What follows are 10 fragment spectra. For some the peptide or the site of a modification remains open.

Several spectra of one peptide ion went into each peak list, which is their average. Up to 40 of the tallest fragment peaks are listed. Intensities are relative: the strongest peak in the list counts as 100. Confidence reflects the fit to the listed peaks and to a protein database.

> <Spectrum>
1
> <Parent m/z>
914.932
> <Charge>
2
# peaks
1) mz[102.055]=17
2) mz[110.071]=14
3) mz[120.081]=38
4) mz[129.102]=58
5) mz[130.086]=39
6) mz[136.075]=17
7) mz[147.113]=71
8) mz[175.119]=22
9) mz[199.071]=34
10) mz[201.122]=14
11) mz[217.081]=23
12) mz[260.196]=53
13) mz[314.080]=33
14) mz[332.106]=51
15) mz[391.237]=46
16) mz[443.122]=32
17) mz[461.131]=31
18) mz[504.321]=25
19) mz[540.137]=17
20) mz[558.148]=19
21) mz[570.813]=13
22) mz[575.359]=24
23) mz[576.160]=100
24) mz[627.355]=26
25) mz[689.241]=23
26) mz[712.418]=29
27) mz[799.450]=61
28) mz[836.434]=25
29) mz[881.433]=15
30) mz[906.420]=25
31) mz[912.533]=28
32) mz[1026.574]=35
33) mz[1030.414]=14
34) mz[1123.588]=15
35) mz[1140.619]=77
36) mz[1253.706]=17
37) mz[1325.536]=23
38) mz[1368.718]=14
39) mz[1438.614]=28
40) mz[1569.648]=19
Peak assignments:
102.06: imm. E
110.07: imm. H
129.10: y1-H2O+
130.09: y1-NH3+
147.11: y1+
199.07: internal SE-H2O
201.12: internal LS
217.08: internal SE
260.20: y2+
314.08: b3-H2O+
332.11: internal SED
391.24: y3+
443.12: b4-H2O+
461.13: b4+
504.32: y4+
558.15: b5-H2O+
570.81: y10++
575.36: y5+
576.16: b5+
627.36: y11++
689.24: b6+
712.42: y6+
799.45: y7+
906.42: p-NH3++
912.53: y8+
1026.57: y9+
1030.41: b9+
1123.59: y10-NH3+
1140.62: y10+
1253.71: y11+
1325.54: b12+
1368.72: y12+
1438.61: b13+
Best candidate: C(+39.99)TSEDINNLSHALMLK (0.99)

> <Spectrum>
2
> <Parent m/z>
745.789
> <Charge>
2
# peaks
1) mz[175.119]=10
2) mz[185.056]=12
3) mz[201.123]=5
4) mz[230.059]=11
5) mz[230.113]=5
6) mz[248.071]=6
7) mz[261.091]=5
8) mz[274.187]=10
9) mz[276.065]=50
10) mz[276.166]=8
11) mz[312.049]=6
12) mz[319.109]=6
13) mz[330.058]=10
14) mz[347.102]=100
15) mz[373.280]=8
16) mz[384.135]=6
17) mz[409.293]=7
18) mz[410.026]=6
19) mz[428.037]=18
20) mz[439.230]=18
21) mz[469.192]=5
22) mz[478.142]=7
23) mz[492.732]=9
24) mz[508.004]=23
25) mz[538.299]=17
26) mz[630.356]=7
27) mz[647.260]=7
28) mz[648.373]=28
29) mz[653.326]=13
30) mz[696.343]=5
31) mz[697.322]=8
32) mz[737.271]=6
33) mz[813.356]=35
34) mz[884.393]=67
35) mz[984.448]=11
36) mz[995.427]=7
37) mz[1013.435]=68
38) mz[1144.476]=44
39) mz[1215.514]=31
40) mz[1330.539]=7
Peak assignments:
175.12: y1+
248.07: a2+
261.09: internal ME
276.07: b2+
276.17: y2+
319.11: a3+
347.10: b3+
439.23: y3+
478.14: b4+
538.30: y4+
653.33: y5+
737.27: p-NH3++
813.36: y6+
884.39: y7+
995.43: y8-H2O+
1013.44: y8+
1144.48: y9+
1215.51: y10+
1330.54: y11+
Best candidate: C(+57.02)DAMEAC(+57.02)DVYTR (0.99)

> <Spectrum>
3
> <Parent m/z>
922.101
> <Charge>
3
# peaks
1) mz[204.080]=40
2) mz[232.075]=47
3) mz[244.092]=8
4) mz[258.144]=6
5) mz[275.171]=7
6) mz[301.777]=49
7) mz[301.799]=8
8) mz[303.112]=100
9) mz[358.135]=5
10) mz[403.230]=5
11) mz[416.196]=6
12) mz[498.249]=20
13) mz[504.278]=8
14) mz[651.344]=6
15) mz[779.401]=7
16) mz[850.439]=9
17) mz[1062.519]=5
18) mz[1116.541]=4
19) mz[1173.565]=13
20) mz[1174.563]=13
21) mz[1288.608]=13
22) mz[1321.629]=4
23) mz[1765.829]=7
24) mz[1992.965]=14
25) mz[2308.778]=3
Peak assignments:
204.08: a2+
232.08: b2+
244.09: internal NE
258.14: y2-NH3+
275.17: y2+
303.11: b3+
403.23: y4+
416.20: b4+
504.28: y5+
651.34: y6+
779.40: y8+
850.44: y9+
1116.54: y11+
1173.57: y12+
1174.56: y12+ M+1
Best candidate: C(+57.02)AALNEN(+0.98)LLDSELFGHEAGAFTGAQK (0.50); C(+57.02)AALN(+0.98)ENLLDSELFGHEAGAFTGAQK (0.40)
The fragments leave the site open.

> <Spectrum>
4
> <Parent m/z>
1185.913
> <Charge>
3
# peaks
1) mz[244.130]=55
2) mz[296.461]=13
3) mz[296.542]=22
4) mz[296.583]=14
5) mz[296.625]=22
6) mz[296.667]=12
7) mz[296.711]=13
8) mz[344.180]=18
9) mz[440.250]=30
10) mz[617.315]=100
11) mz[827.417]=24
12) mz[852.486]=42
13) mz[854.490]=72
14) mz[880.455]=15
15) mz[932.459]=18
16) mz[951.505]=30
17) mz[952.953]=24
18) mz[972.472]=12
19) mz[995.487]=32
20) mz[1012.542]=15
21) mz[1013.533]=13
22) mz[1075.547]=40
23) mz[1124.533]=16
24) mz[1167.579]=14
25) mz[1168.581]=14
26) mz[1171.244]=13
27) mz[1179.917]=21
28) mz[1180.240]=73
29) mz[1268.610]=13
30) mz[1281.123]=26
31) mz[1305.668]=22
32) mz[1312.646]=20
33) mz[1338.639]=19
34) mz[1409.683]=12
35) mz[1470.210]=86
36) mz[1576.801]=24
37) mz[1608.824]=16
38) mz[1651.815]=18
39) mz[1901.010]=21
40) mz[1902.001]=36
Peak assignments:
344.18: internal ELT
617.32: y5+
827.42: y7-H2O+
880.46: b8+
932.46: y8+
952.95: y16++
995.49: b9+
1124.53: b10+
1179.92: p-H2O+++
1180.24: p-NH3+++
1281.12: y22++
1312.65: b23++
1409.68: b13+
1470.21: b26++
1651.82: b15+
Best candidate: AVNPNIRDDELTAIESNRQQVMESLDQAGWR (0.90)

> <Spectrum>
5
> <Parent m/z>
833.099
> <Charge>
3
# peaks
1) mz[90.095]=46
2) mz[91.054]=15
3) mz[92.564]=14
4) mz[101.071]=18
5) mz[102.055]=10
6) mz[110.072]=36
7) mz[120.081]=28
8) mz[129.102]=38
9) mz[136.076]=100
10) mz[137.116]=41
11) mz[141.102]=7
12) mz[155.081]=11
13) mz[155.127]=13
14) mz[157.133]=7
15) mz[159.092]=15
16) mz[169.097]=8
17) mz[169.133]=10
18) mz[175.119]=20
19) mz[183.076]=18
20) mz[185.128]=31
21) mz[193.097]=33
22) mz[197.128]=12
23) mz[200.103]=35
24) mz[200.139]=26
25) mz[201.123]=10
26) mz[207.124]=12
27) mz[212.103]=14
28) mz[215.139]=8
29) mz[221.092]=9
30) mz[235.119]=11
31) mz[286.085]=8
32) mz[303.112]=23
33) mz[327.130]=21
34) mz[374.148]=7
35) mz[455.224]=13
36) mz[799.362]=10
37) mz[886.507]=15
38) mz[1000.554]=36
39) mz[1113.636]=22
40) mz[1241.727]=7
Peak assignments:
101.07: imm. Q
102.06: imm. E
175.12: y1+
183.08: b2-NH3+
200.10: b2+
286.09: b3-NH3+
303.11: b3+
327.13: internal PND
374.15: b4+
455.22: internal PNDK
886.51: y8+
1000.55: y9+
1113.64: y10+
1241.73: y11+
Best candidate: AQCAINIESPNDKLNSNLNLVAR (0.90)

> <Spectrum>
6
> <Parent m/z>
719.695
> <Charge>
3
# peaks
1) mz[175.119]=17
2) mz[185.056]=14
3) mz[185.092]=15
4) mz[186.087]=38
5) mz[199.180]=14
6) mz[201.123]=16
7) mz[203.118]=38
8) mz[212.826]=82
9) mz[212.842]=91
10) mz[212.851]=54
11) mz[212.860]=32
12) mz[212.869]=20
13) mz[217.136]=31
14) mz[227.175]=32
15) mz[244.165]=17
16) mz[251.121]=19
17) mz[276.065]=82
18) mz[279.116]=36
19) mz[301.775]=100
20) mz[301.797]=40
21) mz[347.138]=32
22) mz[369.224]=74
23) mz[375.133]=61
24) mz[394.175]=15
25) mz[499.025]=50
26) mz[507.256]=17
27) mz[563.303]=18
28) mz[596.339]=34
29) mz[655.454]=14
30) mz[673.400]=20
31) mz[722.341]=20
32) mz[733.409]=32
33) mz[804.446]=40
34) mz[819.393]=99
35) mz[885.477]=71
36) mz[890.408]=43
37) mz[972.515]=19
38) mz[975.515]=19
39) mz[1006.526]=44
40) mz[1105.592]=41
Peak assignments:
175.12: y1+
276.07: b2+
347.14: a3+
369.22: y3+
375.13: b3+
563.30: y5+
733.41: y7+
804.45: y8+
1006.53: y10+
1105.59: y11+
Best candidate: C(+57.02)DVAQLEHVVAMAGIGHPPR (0.90)

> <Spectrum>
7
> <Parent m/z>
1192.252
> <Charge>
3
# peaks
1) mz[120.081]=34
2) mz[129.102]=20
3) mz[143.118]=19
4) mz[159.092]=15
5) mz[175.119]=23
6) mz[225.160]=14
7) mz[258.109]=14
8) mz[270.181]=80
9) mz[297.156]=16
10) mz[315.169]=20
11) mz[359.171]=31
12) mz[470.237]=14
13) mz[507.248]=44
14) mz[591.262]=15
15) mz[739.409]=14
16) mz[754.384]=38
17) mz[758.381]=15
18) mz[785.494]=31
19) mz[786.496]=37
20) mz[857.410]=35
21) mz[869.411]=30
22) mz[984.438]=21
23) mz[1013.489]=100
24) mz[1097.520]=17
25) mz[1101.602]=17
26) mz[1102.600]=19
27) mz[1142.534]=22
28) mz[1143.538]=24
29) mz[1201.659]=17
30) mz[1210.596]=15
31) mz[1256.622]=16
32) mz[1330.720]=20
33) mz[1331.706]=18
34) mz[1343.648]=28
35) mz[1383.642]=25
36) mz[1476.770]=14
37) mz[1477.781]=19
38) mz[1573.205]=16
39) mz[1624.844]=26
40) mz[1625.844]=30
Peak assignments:
120.08: imm. F
129.10: y1-H2O+
143.12: a2+
270.18: b3+
470.24: y4+
754.38: y7+
758.38: b7-H2O+
869.41: y8+
984.44: y9+
1097.52: y10+
1210.60: y11+
1343.65: y26++
Best candidate: AVVFPFN(+0.98)LPAVAELGTASGFDMELLDN(+0.98)GNLGHEK (0.60)

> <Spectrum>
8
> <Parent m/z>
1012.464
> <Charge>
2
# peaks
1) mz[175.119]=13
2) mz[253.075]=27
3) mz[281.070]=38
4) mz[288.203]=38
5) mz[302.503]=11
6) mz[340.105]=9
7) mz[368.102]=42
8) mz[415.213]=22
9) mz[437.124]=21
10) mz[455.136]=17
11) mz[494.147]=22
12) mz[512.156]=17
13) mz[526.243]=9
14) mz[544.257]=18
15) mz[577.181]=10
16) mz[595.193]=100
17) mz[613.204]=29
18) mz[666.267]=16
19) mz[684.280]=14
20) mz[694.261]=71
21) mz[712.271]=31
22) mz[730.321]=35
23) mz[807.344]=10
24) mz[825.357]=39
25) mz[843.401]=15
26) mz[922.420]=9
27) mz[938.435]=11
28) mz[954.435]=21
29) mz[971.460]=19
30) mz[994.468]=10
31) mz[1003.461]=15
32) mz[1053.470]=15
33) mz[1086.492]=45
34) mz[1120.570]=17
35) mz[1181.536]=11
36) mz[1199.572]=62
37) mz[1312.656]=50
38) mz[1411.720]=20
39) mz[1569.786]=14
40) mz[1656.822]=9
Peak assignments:
253.08: a2+
281.07: b2+
340.11: a3+
368.10: b3+
415.21: y3+
437.12: b4-H2O+
455.14: b4+
494.15: b5-H2O+
512.16: b5+
526.24: y4-H2O+
544.26: y4+
595.19: b6-H2O+
613.20: b6+
684.28: a7+
694.26: b7-H2O+
712.27: b7+
730.32: y6+
807.34: b8-H2O+
825.36: b8+
843.40: y7+
938.44: b9+
954.44: y8-NH3+
971.46: y8+
1003.46: p-H2O++
1053.47: b10+
1086.49: y9+
1181.54: b11+
1199.57: y10+
1312.66: y11+
1411.72: y12+
1569.79: y14+
1656.82: y15+
Best candidate: C(+39.99)HSSGTVILDQLGEEHMK (0.99)

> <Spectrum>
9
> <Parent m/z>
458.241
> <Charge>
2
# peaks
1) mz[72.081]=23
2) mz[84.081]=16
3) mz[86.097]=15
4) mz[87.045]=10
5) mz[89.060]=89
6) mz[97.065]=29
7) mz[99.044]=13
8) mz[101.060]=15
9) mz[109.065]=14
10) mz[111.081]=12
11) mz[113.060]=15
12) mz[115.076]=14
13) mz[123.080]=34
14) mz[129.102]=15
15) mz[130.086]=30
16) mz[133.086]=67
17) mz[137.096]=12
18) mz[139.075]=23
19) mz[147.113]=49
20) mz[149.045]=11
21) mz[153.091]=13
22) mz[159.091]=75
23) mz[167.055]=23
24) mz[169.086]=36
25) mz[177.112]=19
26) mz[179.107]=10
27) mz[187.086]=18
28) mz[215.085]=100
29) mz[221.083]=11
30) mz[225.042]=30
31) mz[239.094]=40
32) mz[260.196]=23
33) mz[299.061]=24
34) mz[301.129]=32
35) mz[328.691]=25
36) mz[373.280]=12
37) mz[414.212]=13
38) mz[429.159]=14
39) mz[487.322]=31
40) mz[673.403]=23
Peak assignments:
72.08: imm. V
84.08: imm. K-NH3
86.10: imm. L/I
129.10: y1-H2O+
130.09: y1-NH3+
147.11: y1+
159.09: imm. W
215.09: a2+
260.20: y2+
328.69: y5-NH3++
373.28: y3+
414.21: internal WNL
429.16: b3+
487.32: y4+
673.40: y5+
Best candidate: C(+39.99)VWNLLK (0.99)

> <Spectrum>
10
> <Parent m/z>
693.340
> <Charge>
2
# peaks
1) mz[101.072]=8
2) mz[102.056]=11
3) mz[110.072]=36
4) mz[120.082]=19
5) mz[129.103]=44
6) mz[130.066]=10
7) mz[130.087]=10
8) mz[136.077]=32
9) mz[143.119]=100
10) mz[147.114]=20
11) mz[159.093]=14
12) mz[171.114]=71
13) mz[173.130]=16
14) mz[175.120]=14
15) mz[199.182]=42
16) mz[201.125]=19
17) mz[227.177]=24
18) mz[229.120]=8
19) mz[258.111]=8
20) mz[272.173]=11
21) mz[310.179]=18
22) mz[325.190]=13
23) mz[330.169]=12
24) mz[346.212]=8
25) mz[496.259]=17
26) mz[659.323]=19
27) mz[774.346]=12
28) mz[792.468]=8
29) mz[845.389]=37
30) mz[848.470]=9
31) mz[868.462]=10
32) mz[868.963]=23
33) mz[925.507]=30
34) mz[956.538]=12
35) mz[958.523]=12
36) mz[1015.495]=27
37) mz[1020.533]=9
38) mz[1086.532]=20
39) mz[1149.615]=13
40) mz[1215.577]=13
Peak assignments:
102.06: imm. E
129.10: y1-H2O+
130.09: y1-NH3+
136.08: imm. Y
143.12: a2+
147.11: y1+
159.09: imm. W
171.11: b2+
201.13: internal VE-CO
229.12: internal VE
258.11: internal EAG
310.18: y2+
496.26: y3+
659.32: y4+
774.35: y5+
845.39: y6+
1015.50: y8+
1086.53: y9+
1215.58: y10+
Best candidate: AVEAGIADYWYK (0.99)

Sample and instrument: Biological source: Escherichia coli. MS/MS fragmentation: HCD.